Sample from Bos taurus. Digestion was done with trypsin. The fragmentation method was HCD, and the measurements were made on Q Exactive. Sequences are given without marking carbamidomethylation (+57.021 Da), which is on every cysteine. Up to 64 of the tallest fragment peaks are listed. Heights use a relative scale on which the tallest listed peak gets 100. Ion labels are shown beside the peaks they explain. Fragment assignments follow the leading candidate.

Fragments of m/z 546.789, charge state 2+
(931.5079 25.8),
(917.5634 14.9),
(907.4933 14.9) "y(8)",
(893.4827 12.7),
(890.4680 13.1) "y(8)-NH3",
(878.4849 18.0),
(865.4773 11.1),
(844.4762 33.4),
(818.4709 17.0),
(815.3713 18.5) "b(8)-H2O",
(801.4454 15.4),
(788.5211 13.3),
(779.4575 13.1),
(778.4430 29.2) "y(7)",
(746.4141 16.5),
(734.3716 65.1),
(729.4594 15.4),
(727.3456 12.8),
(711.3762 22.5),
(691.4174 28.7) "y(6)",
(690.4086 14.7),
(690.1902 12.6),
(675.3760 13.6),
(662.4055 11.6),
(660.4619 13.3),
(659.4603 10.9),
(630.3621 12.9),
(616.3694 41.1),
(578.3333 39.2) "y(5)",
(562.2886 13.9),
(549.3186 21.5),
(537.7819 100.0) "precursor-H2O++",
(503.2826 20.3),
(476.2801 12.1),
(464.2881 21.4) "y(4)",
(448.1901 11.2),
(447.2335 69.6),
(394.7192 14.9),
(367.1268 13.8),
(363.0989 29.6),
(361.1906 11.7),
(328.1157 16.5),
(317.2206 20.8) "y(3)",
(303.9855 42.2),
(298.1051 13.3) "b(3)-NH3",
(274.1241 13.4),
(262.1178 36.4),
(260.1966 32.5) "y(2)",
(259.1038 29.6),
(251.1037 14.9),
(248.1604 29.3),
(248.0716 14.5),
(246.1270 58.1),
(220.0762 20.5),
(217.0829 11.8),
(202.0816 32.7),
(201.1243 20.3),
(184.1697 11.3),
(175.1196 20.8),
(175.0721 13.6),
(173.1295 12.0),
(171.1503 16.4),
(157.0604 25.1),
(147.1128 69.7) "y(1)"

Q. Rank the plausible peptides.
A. QGESLNFGIK (prob. 99%)